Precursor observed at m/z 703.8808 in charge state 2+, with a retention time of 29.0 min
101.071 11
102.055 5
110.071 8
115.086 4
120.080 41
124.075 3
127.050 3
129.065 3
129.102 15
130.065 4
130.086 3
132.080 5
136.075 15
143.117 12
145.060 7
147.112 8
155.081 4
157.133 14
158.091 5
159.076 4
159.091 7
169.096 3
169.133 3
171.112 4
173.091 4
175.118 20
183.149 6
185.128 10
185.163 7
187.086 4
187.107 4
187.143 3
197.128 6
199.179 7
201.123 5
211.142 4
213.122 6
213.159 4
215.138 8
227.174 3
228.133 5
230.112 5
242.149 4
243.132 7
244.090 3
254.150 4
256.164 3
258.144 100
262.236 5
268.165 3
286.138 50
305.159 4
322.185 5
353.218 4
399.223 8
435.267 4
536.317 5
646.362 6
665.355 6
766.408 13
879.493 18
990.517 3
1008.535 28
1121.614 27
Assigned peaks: 175.118 y(1) +R, 322.185 y(2) +F, 435.267 y(3) +L, 536.317 y(4) +T, 665.355 y(5) +E, 766.408 y(6) +T, 879.493 y(7) +L, 1008.535 y(8) +E, 1121.614 y(9) +I, 286.138 b(2) +[+57.0215]-DL, 399.223 b(3) +I, 158.091 y(1)-17, 305.159 y(2)-17, 990.517 y(8)-18, 145.060 a(1), 258.144 a(2), 187.143 LT-28 internal, 197.128 LT-18 internal, 199.179 LI-28 internal, 215.138 LT internal, 227.174 LI internal, 243.132 IE internal, 102.055 imm(E), 120.080 imm(F)
Possible identities: {"[+57.0215]-DLIELTETLFR": "55%", "D[+57.0215]LIELTETLFR": "5%"}
Neutral mass: 1405.747 Da

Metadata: Enzyme: trypsin. The spectra come from Q Exactive HF, and fragmentation was by HCD.